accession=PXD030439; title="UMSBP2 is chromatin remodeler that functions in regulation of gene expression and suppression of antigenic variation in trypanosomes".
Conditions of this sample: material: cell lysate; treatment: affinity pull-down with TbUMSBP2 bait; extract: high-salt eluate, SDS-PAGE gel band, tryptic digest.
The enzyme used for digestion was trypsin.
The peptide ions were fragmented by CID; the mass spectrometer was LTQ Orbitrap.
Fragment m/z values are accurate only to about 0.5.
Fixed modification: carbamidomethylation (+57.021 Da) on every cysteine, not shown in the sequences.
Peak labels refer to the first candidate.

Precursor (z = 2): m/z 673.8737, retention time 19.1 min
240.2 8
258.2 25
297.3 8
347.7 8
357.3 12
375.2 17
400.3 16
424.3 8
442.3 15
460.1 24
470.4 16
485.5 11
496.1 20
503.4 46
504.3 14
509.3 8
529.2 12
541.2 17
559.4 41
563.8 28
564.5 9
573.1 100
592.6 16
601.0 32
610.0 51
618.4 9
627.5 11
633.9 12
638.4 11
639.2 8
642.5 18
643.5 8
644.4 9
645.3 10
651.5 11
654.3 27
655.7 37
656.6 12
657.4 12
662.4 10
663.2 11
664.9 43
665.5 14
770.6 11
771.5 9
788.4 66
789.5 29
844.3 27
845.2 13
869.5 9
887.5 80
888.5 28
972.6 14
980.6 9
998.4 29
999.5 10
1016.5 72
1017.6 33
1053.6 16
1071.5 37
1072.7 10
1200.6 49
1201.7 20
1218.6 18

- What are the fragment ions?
  y(10)²⁺: 573.1
y(8): 887.5
y(9): 1016.5
y(7): 788.4
b(11): 1200.6
y(4): 503.4
p-H2O²⁺: 664.9
b(5): 559.4
b(10): 1071.5
y(9) iso1: 1017.6
b(11)²⁺: 601.0
y(7) iso1: 789.5
y(9)-H2O: 998.4
y(8) iso1: 888.5
b(6)-H2O: 654.3
b(8): 844.3
b(4): 460.1
b(11) iso1: 1201.7
b(5)-H2O: 541.2
y(3): 375.2
y(4) iso1: 504.3
b(9): 972.6
b(8) iso1: 845.2
y(11)²⁺: 638.4
b(10) iso1: 1072.7
y(8)-H2O: 869.5
y(9)²⁺: 509.3

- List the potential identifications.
  #1 AMKEVLGDKVEK [confident]